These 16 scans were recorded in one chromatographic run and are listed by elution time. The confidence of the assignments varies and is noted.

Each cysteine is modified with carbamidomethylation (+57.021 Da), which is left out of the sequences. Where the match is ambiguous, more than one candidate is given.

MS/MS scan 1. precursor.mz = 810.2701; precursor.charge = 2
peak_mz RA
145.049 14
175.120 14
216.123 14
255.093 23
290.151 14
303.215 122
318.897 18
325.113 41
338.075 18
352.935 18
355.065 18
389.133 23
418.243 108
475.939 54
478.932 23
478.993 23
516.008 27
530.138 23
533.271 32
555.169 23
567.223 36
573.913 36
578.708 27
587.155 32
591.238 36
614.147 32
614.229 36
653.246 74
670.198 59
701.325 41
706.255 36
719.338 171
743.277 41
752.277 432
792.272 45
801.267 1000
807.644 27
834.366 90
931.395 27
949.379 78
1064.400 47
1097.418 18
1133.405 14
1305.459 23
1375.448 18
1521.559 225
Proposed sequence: ESGDS(ph)DDDGEDDRK, probability 99%
PTMs: phosphorylation on S5
Explained intensity: 54%
Matched peaks:
m/z 303.22: y2+
m/z 418.24: y3+
m/z 533.27: y4+
m/z 719.34: y6+
m/z 834.37: y7+
m/z 949.38: y8+
m/z 389.13: b4+
m/z 701.33: y6-H2O+
m/z 931.40: y8-H2O+
m/z 567.22: y10-H3PO4++
m/z 653.25: y12-H3PO4++
m/z 1375.45: b13-H3PO4+
m/z 801.27: precursor-H2O++

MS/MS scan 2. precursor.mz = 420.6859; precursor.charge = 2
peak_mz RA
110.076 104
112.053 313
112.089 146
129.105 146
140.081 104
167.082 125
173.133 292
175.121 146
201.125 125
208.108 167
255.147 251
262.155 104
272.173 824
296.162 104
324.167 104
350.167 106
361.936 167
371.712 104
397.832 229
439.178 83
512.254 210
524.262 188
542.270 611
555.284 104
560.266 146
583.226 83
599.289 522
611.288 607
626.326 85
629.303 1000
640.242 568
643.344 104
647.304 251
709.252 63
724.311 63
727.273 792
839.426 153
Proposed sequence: ISGGSS(ph)PR, probability 95%
PTMs: phosphorylation on S6
Explained intensity: 53%
Matched peaks:
m/z 175.12: y1+
m/z 272.17: y2+
m/z 439.18: y3+
m/z 583.23: y5+
m/z 640.24: y6+
m/z 727.27: y7+
m/z 201.13: b2+
m/z 255.15: y2-NH3+
m/z 542.27: y6-H3PO4+
m/z 629.30: y7-H3PO4+
m/z 173.13: a2+
m/z 112.09: Imm-R-NH3

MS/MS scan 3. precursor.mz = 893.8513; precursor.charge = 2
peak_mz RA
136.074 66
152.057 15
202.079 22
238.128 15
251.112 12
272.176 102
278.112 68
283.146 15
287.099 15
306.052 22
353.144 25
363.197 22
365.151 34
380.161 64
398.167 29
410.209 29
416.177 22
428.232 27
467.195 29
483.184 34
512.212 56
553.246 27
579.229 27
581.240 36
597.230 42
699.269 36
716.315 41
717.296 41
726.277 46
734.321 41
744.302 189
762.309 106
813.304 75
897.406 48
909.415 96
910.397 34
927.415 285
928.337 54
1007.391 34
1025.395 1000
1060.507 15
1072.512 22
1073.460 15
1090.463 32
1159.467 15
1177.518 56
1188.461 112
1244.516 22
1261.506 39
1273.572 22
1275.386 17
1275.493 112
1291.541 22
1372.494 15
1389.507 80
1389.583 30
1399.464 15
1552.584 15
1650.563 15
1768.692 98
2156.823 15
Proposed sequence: FSYNSYPDSAESS(ph)PR, probability 85% or FSYNSYPDSAES(ph)SPR, probability 15%
The site of the modification is ambiguous.
PTMs: phosphorylation on S13
Explained intensity: 72%
Matched peaks (first sequence):
m/z 272.18: y2+
m/z 726.28: y6+
m/z 813.30: y7+
m/z 928.34: y8+
m/z 1025.40: y9+
m/z 1188.46: y10+
m/z 1275.49: y11+
m/z 1389.51: y12+
m/z 1552.58: y13+
m/z 398.17: b3+
m/z 512.21: b4+
m/z 762.31: b6+
m/z 1261.51: b11+
m/z 428.23: y4-H3PO4+
m/z 927.42: y9-H3PO4+
m/z 1007.39: y9-H2O+
m/z 1090.46: y10-H3PO4+
m/z 1177.52: y11-H3PO4+
m/z 1291.54: y12-H3PO4+
m/z 1372.49: y12-NH3+
m/z 380.16: b3-H2O+
m/z 581.24: b5-H2O+
m/z 744.30: b6-H2O+
m/z 278.11: int YN
m/z 136.07: Imm-Y

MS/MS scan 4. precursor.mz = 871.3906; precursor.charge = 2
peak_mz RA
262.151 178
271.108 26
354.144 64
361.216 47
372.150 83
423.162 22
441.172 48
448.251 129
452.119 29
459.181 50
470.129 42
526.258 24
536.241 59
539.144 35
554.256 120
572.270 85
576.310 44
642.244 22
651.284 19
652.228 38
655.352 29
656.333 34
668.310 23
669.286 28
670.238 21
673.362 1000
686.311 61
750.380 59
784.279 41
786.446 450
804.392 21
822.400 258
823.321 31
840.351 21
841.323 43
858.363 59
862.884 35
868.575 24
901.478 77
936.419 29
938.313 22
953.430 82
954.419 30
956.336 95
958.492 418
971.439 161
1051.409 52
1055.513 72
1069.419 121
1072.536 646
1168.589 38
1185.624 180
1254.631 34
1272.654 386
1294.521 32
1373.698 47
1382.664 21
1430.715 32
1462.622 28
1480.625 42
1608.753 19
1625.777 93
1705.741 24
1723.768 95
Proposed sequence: SGS(ph)GTSLNGDLPQSVSR, probability 95% or S(ph)GSGTSLNGDLPQSVSR, probability 5%
The site of the modification is ambiguous.
PTMs: phosphorylation on S3
Explained intensity: 85%
Matched peaks (first sequence):
m/z 262.15: y2+
m/z 361.22: y3+
m/z 448.25: y4+
m/z 576.31: y5+
m/z 673.36: y6+
m/z 786.45: y7+
m/z 901.48: y8+
m/z 958.49: y9+
m/z 1072.54: y10+
m/z 1185.62: y11+
m/z 1272.65: y12+
m/z 1373.70: y13+
m/z 1430.72: y14+
m/z 470.13: b5+
m/z 670.24: b7+
m/z 784.28: b8+
m/z 956.34: b10+
m/z 1069.42: b11+
m/z 1294.52: b13+
m/z 1480.63: b15+
m/z 655.35: y6-H2O+
m/z 656.33: y6-NH3+
m/z 1055.51: y10-NH3+
m/z 1168.59: y11-NH3+
m/z 1254.63: y12-H2O+
m/z 750.38: y15-H3PO4++
m/z 271.11: b4-H3PO4+
m/z 372.15: b5-H3PO4+
m/z 452.12: b5-H2O+
m/z 459.18: b6-H3PO4+
m/z 539.14: b6-H2O+
m/z 572.27: b7-H3PO4+
m/z 652.23: b7-H2O+
m/z 686.31: b8-H3PO4+
m/z 858.36: b10-H3PO4+
m/z 938.31: b10-H2O+
m/z 971.44: b11-H3PO4+
m/z 1051.41: b11-H2O+
m/z 1382.66: b15-H3PO4+
m/z 1462.62: b15-H2O+
m/z 822.40: precursor-H3PO4++
m/z 862.88: precursor-NH3++

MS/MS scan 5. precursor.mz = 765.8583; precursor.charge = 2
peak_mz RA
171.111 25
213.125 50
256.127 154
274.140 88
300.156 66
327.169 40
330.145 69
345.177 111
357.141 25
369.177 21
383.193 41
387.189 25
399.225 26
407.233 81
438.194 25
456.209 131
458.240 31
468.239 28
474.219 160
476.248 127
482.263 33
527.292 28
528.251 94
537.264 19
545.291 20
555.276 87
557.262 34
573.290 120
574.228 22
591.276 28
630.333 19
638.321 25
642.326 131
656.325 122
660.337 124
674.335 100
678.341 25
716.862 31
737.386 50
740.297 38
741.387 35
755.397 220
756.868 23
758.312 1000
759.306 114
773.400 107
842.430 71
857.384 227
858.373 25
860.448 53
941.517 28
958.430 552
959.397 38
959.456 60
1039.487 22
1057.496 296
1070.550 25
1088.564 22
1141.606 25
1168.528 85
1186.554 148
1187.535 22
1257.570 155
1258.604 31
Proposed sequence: SSVAEVTVPSS(ph)PYK, probability 98%
PTMs: phosphorylation on S11
Explained intensity: 78%
Matched peaks:
m/z 407.23: y3+
m/z 574.23: y4+
m/z 758.31: y6+
m/z 857.38: y7+
m/z 958.43: y8+
m/z 1057.50: y9+
m/z 1186.55: y10+
m/z 1257.57: y11+
m/z 274.14: b3+
m/z 345.18: b4+
m/z 474.22: b5+
m/z 573.29: b6+
m/z 674.34: b7+
m/z 773.40: b8+
m/z 476.25: y4-H3PO4+
m/z 660.34: y6-H3PO4+
m/z 740.30: y6-H2O+
m/z 860.45: y8-H3PO4+
m/z 1039.49: y9-H2O+
m/z 1088.56: y10-H3PO4+
m/z 1168.53: y10-H2O+
m/z 256.13: b3-H2O+
m/z 327.17: b4-H2O+
m/z 456.21: b5-H2O+
m/z 555.28: b6-H2O+
m/z 656.33: b7-H2O+
m/z 755.40: b8-H2O+
m/z 545.29: a6+
m/z 716.86: precursor-H3PO4++
m/z 300.16: int VAE
m/z 387.19: int SVAE
m/z 399.23: int VAEV

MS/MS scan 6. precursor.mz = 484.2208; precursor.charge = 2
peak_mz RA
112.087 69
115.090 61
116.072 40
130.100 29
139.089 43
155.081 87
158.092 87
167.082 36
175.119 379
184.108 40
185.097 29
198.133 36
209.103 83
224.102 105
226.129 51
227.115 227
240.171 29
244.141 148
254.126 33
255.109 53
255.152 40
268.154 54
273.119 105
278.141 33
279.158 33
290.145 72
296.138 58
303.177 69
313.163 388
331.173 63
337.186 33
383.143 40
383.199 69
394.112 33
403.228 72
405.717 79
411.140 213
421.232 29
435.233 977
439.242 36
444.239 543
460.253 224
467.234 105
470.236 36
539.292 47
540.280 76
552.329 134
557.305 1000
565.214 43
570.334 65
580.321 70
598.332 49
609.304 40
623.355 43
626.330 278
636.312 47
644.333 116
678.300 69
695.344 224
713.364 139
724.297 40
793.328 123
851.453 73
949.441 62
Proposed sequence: SRS(ph)PGIDR, probability 99%
PTMs: phosphorylation on S3
Explained intensity: 68%
Matched peaks:
m/z 175.12: y1+
m/z 290.15: y2+
m/z 403.23: y3+
m/z 460.25: y4+
m/z 557.31: y5+
m/z 279.16: y5++
m/z 724.30: y6+
m/z 244.14: b2+
m/z 411.14: b3+
m/z 565.21: b5+
m/z 678.30: b6+
m/z 793.33: b7+
m/z 158.09: y1-NH3+
m/z 273.12: y2-NH3+
m/z 539.29: y5-H2O+
m/z 540.28: y5-NH3+
m/z 626.33: y6-H3PO4+
m/z 226.13: b2-H2O+
m/z 227.12: b2-NH3+
m/z 313.16: b3-H3PO4+
m/z 394.11: b3-NH3+
m/z 467.23: b5-H3PO4+
m/z 580.32: b6-H3PO4+
m/z 695.34: b7-H3PO4+
m/z 383.14: a3+
m/z 435.23: precursor-H3PO4++
m/z 155.08: int PG
m/z 112.09: Imm-R-NH3

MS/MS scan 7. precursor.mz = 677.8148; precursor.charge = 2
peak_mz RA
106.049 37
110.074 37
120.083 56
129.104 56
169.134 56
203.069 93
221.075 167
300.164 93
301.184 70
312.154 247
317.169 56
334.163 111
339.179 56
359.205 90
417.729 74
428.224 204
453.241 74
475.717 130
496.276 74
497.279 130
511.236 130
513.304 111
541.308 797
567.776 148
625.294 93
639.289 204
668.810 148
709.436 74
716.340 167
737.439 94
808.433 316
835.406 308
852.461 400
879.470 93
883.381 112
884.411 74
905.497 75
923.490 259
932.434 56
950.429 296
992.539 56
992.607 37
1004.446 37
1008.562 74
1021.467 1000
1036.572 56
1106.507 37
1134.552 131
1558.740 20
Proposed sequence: RTTS(ph)LPVDAIDS, probability 85% or RTT(ph)SLPVDAIDS, probability 5% or RT(ph)TSLPVDAIDS, probability 5%
The site of the modification is ambiguous.
PTMs: phosphorylation on S4
Explained intensity: 75%
Matched peaks (first sequence):
m/z 106.05: y1+
m/z 221.08: y2+
m/z 334.16: y3+
m/z 716.34: y7+
m/z 359.21: b3+
m/z 639.29: b5+
m/z 835.41: b7+
m/z 950.43: b8+
m/z 475.72: b8++
m/z 1021.47: b9+
m/z 511.24: b9++
m/z 1134.55: b10+
m/z 567.78: b10++
m/z 625.29: b11++
m/z 203.07: y2-H2O+
m/z 428.22: b4-H3PO4+
m/z 541.31: b5-H3PO4+
m/z 737.44: b7-H3PO4+
m/z 852.46: b8-H3PO4+
m/z 932.43: b8-H2O+
m/z 923.49: b9-H3PO4+
m/z 1004.45: b9-NH3+
m/z 1036.57: b10-H3PO4+
m/z 668.81: precursor-H2O++
m/z 312.15: int PVD
m/z 496.28: int PVDAI

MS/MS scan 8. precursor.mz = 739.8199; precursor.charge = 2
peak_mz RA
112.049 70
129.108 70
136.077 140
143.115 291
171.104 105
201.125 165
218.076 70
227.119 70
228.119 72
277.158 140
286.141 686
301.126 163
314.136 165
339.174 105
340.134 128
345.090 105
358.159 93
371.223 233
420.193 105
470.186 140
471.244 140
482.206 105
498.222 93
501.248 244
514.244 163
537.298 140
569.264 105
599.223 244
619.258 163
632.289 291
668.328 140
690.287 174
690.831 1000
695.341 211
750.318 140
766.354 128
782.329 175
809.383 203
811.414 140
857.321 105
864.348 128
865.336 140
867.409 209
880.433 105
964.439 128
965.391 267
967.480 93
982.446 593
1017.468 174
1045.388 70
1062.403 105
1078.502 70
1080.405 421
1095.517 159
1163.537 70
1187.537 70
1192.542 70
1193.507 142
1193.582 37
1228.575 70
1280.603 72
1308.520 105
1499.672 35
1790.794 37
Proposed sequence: GLDIDTAGHHYT(ph)V, probability 99%
PTMs: phosphorylation on T12
Explained intensity: 56%
Matched peaks:
m/z 599.22: y4+
m/z 864.35: y7+
m/z 965.39: y8+
m/z 1080.41: y9+
m/z 1193.51: y10+
m/z 1308.52: y11+
m/z 286.14: b3+
m/z 514.24: b5+
m/z 880.43: b9+
m/z 1017.47: b10+
m/z 201.13: y2-H3PO4+
m/z 501.25: y4-H3PO4+
m/z 766.35: y7-H3PO4+
m/z 867.41: y8-H3PO4+
m/z 982.45: y9-H3PO4+
m/z 1062.40: y9-H2O+
m/z 1095.52: y10-H3PO4+
m/z 668.33: b7-H2O+
m/z 632.29: b12-H3PO4++
m/z 143.12: a2+
m/z 690.83: precursor-H3PO4++
m/z 136.08: Imm-Y

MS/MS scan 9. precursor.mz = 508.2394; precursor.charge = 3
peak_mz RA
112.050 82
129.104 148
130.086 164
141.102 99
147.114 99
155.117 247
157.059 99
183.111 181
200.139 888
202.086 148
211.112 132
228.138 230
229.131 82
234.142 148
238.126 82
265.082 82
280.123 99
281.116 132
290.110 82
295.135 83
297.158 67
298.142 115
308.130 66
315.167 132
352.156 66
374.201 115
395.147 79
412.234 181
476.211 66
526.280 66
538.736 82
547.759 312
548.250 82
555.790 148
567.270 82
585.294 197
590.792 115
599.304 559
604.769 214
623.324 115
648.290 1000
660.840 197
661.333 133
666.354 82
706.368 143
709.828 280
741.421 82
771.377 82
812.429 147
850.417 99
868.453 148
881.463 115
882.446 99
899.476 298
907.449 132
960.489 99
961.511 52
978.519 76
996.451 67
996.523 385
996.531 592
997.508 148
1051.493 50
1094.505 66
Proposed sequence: NLSNPSARPNT(ph)GSK, probability 65% or NLSNPSARPNTGS(ph)K, probability 35%
The site of the modification is ambiguous.
Matched peaks (first sequence):
m/z 147.11: y1+
m/z 234.14: y2+
m/z 1094.51: y10+
m/z 547.76: y10++
m/z 604.77: y11++
m/z 648.29: y12++
m/z 228.14: b2+
m/z 315.17: b3+
m/z 129.10: y1-H2O+
m/z 130.09: y1-NH3+
m/z 374.20: y4-H3PO4+
m/z 585.29: y6-H3PO4+
m/z 812.43: y8-H3PO4+
m/z 899.48: y9-H3PO4+
m/z 996.52: y10-H3PO4+
m/z 555.79: y11-H3PO4++
m/z 599.30: y12-H3PO4++
m/z 211.11: b2-NH3+
m/z 297.16: b3-H2O+
m/z 298.14: b3-NH3+
m/z 200.14: a2+
m/z 412.23: int PSAR
m/z 623.32: int PSARPN

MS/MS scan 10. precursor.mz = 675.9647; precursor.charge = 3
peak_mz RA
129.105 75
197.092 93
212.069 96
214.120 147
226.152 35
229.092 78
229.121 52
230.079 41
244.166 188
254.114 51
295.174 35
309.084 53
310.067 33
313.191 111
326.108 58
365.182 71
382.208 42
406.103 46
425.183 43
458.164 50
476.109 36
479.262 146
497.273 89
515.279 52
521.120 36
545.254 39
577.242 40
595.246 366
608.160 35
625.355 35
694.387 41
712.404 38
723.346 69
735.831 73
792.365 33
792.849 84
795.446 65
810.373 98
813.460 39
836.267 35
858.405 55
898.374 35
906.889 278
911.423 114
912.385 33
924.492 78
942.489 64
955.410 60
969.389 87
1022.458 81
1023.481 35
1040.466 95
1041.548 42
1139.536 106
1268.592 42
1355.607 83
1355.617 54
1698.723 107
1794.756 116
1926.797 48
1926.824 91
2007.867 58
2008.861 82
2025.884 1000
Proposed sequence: VNNNNDSEVETSKPSS(ph)PK, probability 98%
PTMs: phosphorylation on S16
Explained intensity: 71%
Matched peaks:
m/z 244.17: y2+
m/z 595.25: y5+
m/z 723.35: y6+
m/z 810.37: y7+
m/z 911.42: y8+
m/z 1040.47: y9+
m/z 1139.54: y10+
m/z 1268.59: y11+
m/z 1355.61: y12+
m/z 735.83: y13++
m/z 792.85: y14++
m/z 1698.72: y15+
m/z 906.89: y16++
m/z 1926.80: y17+
m/z 214.12: b2+
m/z 313.19: y3-H3PO4+
m/z 497.27: y5-H3PO4+
m/z 577.24: y5-H2O+
m/z 712.40: y7-H3PO4+
m/z 792.37: y7-H2O+
m/z 813.46: y8-H3PO4+
m/z 942.49: y9-H3PO4+
m/z 1022.46: y9-H2O+
m/z 1041.55: y10-H3PO4+
m/z 1794.76: y16-H2O+
m/z 898.37: y16-NH3++
m/z 955.41: y17-NH3++
m/z 197.09: b2-NH3+
m/z 425.18: b4-NH3+
m/z 969.39: b9-NH3+
m/z 2025.88: precursor+
m/z 229.09: int NN
m/z 230.08: int ND
m/z 458.16: int NNND

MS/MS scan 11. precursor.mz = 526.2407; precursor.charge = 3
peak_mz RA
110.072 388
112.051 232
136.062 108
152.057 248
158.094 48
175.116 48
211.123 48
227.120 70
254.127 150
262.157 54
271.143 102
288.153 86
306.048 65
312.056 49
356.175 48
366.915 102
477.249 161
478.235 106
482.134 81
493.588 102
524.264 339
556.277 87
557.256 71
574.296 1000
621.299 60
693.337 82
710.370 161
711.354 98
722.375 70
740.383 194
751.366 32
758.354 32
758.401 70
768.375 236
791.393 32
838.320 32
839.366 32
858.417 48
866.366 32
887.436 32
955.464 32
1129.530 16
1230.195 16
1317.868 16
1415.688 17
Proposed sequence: NRPSS(ph)PFHPSQSR, probability 80% or NRPS(ph)SPFHPSQSR, probability 20%
The site of the modification is ambiguous.
Matched peaks (first sequence):
m/z 175.12: y1+
m/z 477.25: y4+
m/z 574.30: y5+
m/z 711.35: y6+
m/z 356.18: y6++
m/z 858.42: y7+
m/z 955.46: y8+
m/z 478.24: y8++
m/z 866.37: b7+
m/z 158.09: y1-NH3+
m/z 556.28: y5-H2O+
m/z 557.26: y5-NH3+
m/z 693.34: y6-H2O+
m/z 254.13: b2-NH3+
m/z 524.26: b5-H3PO4+
m/z 621.30: b6-H3PO4+
m/z 768.38: b7-H3PO4+
m/z 493.59: precursor-H3PO4+++
m/z 110.07: Imm-H

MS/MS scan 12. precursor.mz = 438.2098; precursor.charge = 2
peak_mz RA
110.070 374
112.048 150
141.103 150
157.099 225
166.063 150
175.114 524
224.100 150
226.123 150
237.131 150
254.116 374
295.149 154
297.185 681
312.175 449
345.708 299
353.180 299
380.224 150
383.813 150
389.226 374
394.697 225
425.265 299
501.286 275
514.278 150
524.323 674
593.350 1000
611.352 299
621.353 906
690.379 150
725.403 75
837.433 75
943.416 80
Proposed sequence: SPS(ph)VLHR, probability 99%
PTMs: phosphorylation on S3
Explained intensity: 59%
Matched peaks:
m/z 312.18: y2+
m/z 425.27: y3+
m/z 524.32: y4+
m/z 394.70: y6++
m/z 295.15: y2-NH3+
m/z 593.35: y5-H3PO4+
m/z 297.19: y5-H3PO4++
m/z 345.71: y6-H3PO4++
m/z 254.12: b3-H3PO4+
m/z 353.18: b4-H3PO4+
m/z 157.10: a2+
m/z 389.23: precursor-H3PO4++
m/z 110.07: Imm-H

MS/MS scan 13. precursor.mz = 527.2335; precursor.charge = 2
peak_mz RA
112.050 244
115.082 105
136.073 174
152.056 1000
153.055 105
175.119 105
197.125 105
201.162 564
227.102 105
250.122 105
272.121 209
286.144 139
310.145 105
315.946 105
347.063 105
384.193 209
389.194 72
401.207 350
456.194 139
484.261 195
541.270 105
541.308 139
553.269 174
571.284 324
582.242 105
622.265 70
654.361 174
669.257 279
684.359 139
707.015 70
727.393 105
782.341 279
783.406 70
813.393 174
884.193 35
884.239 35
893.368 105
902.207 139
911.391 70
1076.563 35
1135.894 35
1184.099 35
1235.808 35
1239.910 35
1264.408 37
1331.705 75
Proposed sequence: AAEIST(ph)PER, probability 60% or AAEIS(ph)TPER, probability 40%
The site of the modification is ambiguous.
Matched peaks (first sequence):
m/z 175.12: y1+
m/z 401.21: y3+
m/z 669.26: y5+
m/z 782.34: y6+
m/z 911.39: y7+
m/z 456.19: y7++
m/z 272.12: b3+
m/z 384.19: y3-NH3+
m/z 571.28: y5-H3PO4+
m/z 286.14: y5-H3PO4++
m/z 684.36: y6-H3PO4+
m/z 813.39: y7-H3PO4+
m/z 893.37: y7-H2O+

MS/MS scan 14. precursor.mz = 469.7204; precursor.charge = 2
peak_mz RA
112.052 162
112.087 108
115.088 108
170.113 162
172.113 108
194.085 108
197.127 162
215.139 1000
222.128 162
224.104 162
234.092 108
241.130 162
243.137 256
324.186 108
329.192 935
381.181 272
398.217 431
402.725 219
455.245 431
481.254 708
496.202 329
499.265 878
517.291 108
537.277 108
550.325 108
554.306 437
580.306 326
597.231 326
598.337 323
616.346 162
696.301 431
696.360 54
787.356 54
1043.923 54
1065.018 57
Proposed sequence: EIVTS(ph)PGR, probability 90%
PTMs: phosphorylation on S5
Explained intensity: 50%
Matched peaks:
m/z 329.19: y3+
m/z 597.23: y5+
m/z 696.30: y6+
m/z 243.14: b2+
m/z 398.22: y4-H3PO4+
m/z 499.27: y5-H3PO4+
m/z 598.34: y6-H3PO4+
m/z 324.19: b3-H2O+
m/z 215.14: a2+
m/z 112.09: Imm-R-NH3

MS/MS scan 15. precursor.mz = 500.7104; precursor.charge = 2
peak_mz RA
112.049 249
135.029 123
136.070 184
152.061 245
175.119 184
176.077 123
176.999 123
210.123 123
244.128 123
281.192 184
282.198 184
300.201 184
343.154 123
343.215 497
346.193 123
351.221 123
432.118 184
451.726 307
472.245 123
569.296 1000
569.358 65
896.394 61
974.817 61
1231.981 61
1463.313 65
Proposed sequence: S(ph)YTPEPAR, probability 40% or SYT(ph)PEPAR, probability 30% or SY(ph)TPEPAR, probability 25%
The site of the modification is ambiguous.
Matched peaks (first sequence):
m/z 175.12: y1+
m/z 343.22: y3+
m/z 472.25: y4+
m/z 569.30: y5+
m/z 432.12: b3+
m/z 451.73: precursor-H3PO4++

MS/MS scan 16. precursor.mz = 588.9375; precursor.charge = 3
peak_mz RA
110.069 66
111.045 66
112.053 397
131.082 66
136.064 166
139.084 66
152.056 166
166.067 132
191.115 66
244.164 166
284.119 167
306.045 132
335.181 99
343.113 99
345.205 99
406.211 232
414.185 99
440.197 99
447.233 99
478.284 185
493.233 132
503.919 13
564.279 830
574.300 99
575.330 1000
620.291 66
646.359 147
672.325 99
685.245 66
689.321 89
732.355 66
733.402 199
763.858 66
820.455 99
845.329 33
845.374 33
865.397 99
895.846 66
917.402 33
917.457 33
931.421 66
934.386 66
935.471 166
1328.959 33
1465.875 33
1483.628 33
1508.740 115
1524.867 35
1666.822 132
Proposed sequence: SAS(ph)PPAAPADSSAPPHPK, probability 80% or S(ph)ASPPAAPADSSAPPHPK, probability 20%
The site of the modification is ambiguous.
Matched peaks (first sequence):
m/z 244.16: y2+
m/z 191.12: y3++
m/z 478.28: y4+
m/z 575.33: y5+
m/z 646.36: y6+
m/z 733.40: y7+
m/z 935.47: y9+
m/z 917.46: y9-H2O+
m/z 1508.74: y16-H3PO4+
m/z 493.23: b6-H3PO4+
m/z 564.28: b7-H3PO4+
m/z 732.36: b9-H3PO4+
m/z 131.08: a2+
m/z 110.07: Imm-H

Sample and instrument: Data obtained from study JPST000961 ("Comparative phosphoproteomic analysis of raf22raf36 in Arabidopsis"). The sample was obtained from Arabidopsis thaliana. Proteolysis was carried out with trypsin. Instrument for these spectra: TripleTOF 5600.